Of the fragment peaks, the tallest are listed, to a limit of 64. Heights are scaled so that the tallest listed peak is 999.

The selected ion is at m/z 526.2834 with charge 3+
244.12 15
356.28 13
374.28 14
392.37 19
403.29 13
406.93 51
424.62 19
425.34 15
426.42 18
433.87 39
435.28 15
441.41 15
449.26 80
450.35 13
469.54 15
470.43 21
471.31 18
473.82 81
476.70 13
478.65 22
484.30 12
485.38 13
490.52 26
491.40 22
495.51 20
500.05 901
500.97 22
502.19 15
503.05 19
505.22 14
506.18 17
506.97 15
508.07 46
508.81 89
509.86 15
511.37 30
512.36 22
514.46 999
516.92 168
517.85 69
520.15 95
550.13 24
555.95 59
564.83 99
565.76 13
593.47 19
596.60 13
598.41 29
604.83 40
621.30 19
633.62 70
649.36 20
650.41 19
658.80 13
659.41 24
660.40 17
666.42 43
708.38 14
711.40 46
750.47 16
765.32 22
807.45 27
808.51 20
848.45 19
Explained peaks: y4 449.26 | y5 520.15 | y8 765.32 | y9^2 433.87 | y10^2 490.52 | b5 598.41 | b6 711.40 | b7^2 406.93 | b11^2 564.83 | y4 isotope 450.35
Putative peptide: NKLELLTGSTAGNMK
Posterior probability: 0.99
PTMs: none
Molecular formula: C66H117N19O23S
Error: -0.4 ppm
Bond coverage: 5 of 14
Precursor neutral mass: 1575.828 Da
Residues whose order the peaks leave open: N1-L5, G8-T10, G12-K15

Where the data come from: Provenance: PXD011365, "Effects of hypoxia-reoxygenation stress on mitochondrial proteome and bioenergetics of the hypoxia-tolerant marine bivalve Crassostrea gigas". Species of origin: Magallana gigas. Recorded for this sample: material: gill mitochondria; extract: phosphoprotein-enriched mitochondrial proteins. Digestion enzyme: trypsin. Fragment masses are of low resolution, good to about 0.5 m/z.